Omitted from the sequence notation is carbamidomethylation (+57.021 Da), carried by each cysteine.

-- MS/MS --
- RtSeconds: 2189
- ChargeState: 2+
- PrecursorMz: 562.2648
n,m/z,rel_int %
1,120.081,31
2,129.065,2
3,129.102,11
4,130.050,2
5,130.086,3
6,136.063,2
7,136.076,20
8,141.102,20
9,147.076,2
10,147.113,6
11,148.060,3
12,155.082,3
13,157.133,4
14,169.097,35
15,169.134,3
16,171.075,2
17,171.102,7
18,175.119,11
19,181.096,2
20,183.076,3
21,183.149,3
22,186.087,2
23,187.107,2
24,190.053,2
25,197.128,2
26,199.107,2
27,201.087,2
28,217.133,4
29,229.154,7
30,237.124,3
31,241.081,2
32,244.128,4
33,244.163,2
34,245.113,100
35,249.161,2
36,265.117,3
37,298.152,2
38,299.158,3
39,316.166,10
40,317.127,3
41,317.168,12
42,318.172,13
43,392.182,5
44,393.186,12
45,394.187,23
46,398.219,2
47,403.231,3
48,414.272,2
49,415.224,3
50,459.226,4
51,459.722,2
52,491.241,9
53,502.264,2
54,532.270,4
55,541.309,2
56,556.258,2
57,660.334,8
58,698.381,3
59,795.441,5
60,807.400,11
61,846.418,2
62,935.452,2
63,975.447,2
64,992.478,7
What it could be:
#1 MGQFQEVER (confidence 99%)
PTMs: none
Molecular formula: C47H74N14O16S
Calculated mass: 1122.5128 Da
Intensity explained: 19%
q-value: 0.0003
Order not shown by the fragments: V7-E8
Explained peaks: imm F (120.081), y1 (175.119), b3 (317.127), y3 (403.231), y7-H2O²⁺ (459.226), y7-NH3²⁺ (459.722), y4 (532.270), y5 (660.334), y6 (807.400), y7 (935.452), y8-NH3 (975.447), y8 (992.478)

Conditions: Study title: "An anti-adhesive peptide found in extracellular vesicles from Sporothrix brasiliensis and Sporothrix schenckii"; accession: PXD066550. The sample was obtained from Sporothrix sp. EVs lyophilized, bead-lysed in 8 M urea, reduced (DTT), alkylated (iodoacetamide), trypsin-digested, stage-tip desalted; nanoLC C18 90-min gradient on Orbitrap Exploris 480, DDA with HCD. The sample was digested using trypsin. Precursors were fragmented using HCD; instrument: Orbitrap Exploris 480.